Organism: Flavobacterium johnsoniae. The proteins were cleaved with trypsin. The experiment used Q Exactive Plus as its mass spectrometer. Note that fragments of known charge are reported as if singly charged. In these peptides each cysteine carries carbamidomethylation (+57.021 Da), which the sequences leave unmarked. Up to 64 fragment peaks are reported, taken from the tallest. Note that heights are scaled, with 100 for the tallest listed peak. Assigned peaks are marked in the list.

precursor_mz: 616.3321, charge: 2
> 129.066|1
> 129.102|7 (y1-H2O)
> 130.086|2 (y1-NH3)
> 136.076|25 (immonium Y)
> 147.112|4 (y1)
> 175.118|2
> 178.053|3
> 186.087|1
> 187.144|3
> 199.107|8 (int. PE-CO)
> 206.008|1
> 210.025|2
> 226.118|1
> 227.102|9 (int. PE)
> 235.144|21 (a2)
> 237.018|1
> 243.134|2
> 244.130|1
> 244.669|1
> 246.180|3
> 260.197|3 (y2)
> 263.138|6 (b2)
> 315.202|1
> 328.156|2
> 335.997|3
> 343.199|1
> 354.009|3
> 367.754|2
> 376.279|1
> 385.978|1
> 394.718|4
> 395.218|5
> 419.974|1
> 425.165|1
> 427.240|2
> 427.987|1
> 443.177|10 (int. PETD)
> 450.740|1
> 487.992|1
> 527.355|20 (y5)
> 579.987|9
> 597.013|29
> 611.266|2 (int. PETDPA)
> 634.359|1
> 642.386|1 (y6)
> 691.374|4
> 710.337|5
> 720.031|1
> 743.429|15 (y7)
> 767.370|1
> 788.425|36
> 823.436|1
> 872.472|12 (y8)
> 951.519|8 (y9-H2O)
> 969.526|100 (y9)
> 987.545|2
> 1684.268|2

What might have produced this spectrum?
YVPETDPAVLK (near certain, 99%)